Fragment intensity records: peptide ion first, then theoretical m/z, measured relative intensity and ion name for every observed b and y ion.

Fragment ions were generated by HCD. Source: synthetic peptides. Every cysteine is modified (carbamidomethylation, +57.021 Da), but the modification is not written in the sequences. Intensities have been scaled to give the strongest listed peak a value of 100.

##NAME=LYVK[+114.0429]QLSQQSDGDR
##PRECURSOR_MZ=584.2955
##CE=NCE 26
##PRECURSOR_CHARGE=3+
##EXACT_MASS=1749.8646
| MZ | Int. | assignment |
| :-: | :-: | :-: |
| 175.119 | 6 | y1 |
| 275.117 | 1 | y5++ |
| 277.155 | 56 | b2 |
| 339.146 | 3 | y6++ |
| 347.167 | 15 | y3 |
| 376.223 | 8 | b3 |
| 403.175 | 6 | y7++ |
| 430.255 | 2 | b6++ |
| 446.691 | 8 | y8++ |
| 462.194 | 12 | y4 |
| 473.771 | 4 | b7++ |
| 503.233 | 5 | y9++ |
| 537.801 | 3 | b8++ |
| 549.226 | 50 | y5 |
| 567.263 | 6 | y10++ |
| 601.830 | 3 | b9++ |
| 618.361 | 6 | b4 |
| 677.285 | 43 | y6 |
| 688.332 | 60 | y11++ |
| 737.866 | 100 | y12++ |
| 805.344 | 17 | y7 |
| 819.398 | 22 | y13++ |
| 859.504 | 9 | b6 |
| 892.375 | 23 | y8 |
| 946.536 | 5 | b7 |
| 1005.460 | 10 | y9 |
| 1074.594 | 3 | b8 |
| 1133.518 | 12 | y10 |
$$$$

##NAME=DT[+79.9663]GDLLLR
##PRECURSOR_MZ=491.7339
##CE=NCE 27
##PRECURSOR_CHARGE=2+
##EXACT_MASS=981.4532
| MZ | Int. | assignment |
| :-: | :-: | :-: |
| 175.119 | 41 | y1 |
| 288.203 | 67 | y2 |
| 297.048 | 15 | b2 |
| 401.287 | 100 | y3 |
| 469.097 | 9 | b4 |
| 514.371 | 84 | y4 |
| 629.398 | 61 | y5 |
| 686.420 | 98 | y6 |
$$$$

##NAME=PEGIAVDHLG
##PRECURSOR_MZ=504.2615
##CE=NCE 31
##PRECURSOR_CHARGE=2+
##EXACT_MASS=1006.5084
| MZ | Int. | assignment |
| :-: | :-: | :-: |
| 189.123 | 20 | y2 |
| 227.103 | 75 | b2 |
| 284.124 | 47 | b3 |
| 326.182 | 44 | y3 |
| 397.208 | 19 | b4 |
| 410.203 | 100 | b8++ |
| 441.209 | 24 | y4 |
| 466.745 | 22 | b9++ |
| 468.245 | 12 | b5 |
| 540.278 | 12 | y5 |
| 567.314 | 8 | b6 |
| 611.315 | 54 | y6 |
| 682.341 | 37 | b7 |
| 724.399 | 8 | y7 |
| 781.420 | 87 | y8 |
| 819.400 | 22 | b8 |
| 910.463 | 41 | y9 |
$$$$

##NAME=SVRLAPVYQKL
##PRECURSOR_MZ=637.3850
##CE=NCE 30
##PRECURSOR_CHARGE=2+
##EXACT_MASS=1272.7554
| MZ | Int. | assignment |
| :-: | :-: | :-: |
| 132.102 | 6 | y1 |
| 260.197 | 63 | y2 |
| 264.169 | 1 | b5++ |
| 312.695 | 22 | b6++ |
| 343.209 | 3 | b3 |
| 362.229 | 6 | b7++ |
| 388.255 | 10 | y3 |
| 443.761 | 8 | b8++ |
| 456.293 | 11 | b4 |
| 507.790 | 3 | b9++ |
| 527.330 | 60 | b5 |
| 551.319 | 15 | y4 |
| 571.838 | 5 | b10++ |
| 624.383 | 3 | b6 |
| 723.451 | 99 | b7 |
| 747.440 | 10 | y6 |
| 818.477 | 3 | y7 |
| 886.515 | 78 | b8 |
| 1014.573 | 100 | b9 |
$$$$

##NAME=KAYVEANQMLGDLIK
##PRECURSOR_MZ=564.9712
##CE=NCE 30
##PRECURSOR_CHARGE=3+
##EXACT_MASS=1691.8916
| MZ | Int. | assignment |
| :-: | :-: | :-: |
| 147.113 | 15 | y1 |
| 200.139 | 4 | b2 |
| 260.197 | 12 | y2 |
| 296.160 | 2 | b5++ |
| 329.710 | 5 | y6++ |
| 331.679 | 3 | b6++ |
| 363.203 | 7 | b3 |
| 373.281 | 9 | y3 |
| 388.701 | 12 | b7++ |
| 452.730 | 14 | b8++ |
| 462.271 | 22 | b4 |
| 488.308 | 5 | y4 |
| 518.250 | 2 | b9++ |
| 545.329 | 85 | y5 |
| 591.314 | 30 | b5 |
| 658.413 | 100 | y6 |
| 662.351 | 28 | b6 |
| 773.900 | 2 | b14++ |
| 776.394 | 17 | b7 |
| 789.454 | 44 | y7 |
| 904.452 | 33 | b8 |
| 917.512 | 6 | y8 |
| 1035.493 | 7 | b9 |
$$$$

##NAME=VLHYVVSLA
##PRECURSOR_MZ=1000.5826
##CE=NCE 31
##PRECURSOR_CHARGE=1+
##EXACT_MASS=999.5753
| MZ | Int. | assignment |
| :-: | :-: | :-: |
| 350.219 | 100 | b3 |
| 513.282 | 79 | b4 |
| 612.350 | 74 | b5 |
| 711.419 | 33 | b6 |
| 788.430 | 7 | y7 |
| 798.451 | 14 | b7 |
| 911.535 | 5 | b8 |
$$$$

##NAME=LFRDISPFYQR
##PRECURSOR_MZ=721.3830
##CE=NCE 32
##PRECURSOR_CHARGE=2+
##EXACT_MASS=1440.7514
| MZ | Int. | assignment |
| :-: | :-: | :-: |
| 175.119 | 100 | y1 |
| 261.160 | 23 | b2 |
| 303.178 | 16 | y2 |
| 366.706 | 2 | b6++ |
| 415.232 | 17 | b7++ |
| 417.261 | 29 | b3 |
| 466.241 | 12 | y3 |
| 488.766 | 5 | b8++ |
| 532.288 | 62 | b4 |
| 570.298 | 6 | b9++ |
| 591.307 | 25 | y9++ |
| 613.309 | 5 | y4 |
| 645.372 | 15 | b5 |
| 664.841 | 20 | y10++ |
| 710.362 | 85 | y5 |
| 732.404 | 52 | b6 |
| 797.394 | 90 | y6 |
| 910.478 | 78 | y7 |
| 976.525 | 72 | b8 |
| 1025.505 | 84 | y8 |
| 1139.588 | 41 | b9 |
| 1267.647 | 33 | b10 |
$$$$